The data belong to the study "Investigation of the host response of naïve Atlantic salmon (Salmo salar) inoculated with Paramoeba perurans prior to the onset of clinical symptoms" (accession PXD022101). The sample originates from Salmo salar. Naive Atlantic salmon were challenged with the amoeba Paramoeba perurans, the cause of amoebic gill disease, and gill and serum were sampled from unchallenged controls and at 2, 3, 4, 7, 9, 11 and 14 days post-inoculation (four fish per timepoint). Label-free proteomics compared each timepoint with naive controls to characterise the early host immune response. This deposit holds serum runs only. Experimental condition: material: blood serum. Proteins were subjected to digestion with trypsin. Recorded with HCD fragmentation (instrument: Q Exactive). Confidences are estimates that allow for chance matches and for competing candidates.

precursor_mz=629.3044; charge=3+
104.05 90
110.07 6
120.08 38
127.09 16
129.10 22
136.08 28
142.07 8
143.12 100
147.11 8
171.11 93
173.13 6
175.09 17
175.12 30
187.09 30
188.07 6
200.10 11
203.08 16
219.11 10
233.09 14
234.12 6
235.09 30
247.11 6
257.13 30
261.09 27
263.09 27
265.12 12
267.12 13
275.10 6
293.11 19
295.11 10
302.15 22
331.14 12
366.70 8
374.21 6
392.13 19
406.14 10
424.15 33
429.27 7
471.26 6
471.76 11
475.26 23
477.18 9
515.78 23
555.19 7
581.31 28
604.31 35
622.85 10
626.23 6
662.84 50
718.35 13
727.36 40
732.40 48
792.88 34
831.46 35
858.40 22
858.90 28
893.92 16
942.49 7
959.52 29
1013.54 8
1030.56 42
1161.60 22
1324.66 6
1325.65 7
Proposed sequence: VAMMEYMAQVKETAQR
Match confidence: high
Modifications: none; Formula: C79H132N22O25S3; Calculated mass: 1884.8896 Da; Bond coverage: 14 of 15; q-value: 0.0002; Protein: Apolipoprotein A-I (APOA1, B5XBH3); Position in protein: 34-49; Neutral mass: 1884.891 Da; Residues whose order the peaks leave open: A14-Q15
Matched peaks: [(104.05, "M immonium"), (136.08, "Y immonium"), (143.12, "a2"), (171.11, "b2"), (175.09, "AM-CO internal"), (175.12, "y1"), (200.10, "AQ internal"), (203.08, "AM internal"), (233.09, "ME-CO internal"), (235.09, "MM-CO internal"), (261.09, "ME internal"), (263.09, "MM internal"), (265.12, "EY-CO internal"), (267.12, "YM-CO internal"), (275.10, "EY-H2O internal"), (293.11, "EY internal"), (295.11, "YM internal"), (302.15, "b3"), (331.14, "MAQ internal"), (366.70, "y6^2"), (374.21, "y3"), (392.13, "MME internal"), (406.14, "MEY-H2O internal"), (424.15, "MEY internal"), (471.26, "y8-H2O^2"), (471.76, "y8-NH3^2"), (475.26, "y4"), (515.78, "y9^2"), (555.19, "MMEY internal"), (581.31, "y10^2"), (604.31, "y5"), (662.84, "y11^2"), (718.35, "y12-H2O^2"), (727.36, "y12^2"), (732.40, "y6"), (792.88, "y13^2"), (831.46, "y7"), (858.40, "y14^2"), (858.90, "y14^2 M+1"), (893.92, "y15^2"), (942.49, "y8-NH3"), (959.52, "y8"), (1013.54, "y9-NH3"), (1030.56, "y9"), (1161.60, "y10"), (1324.66, "y11")]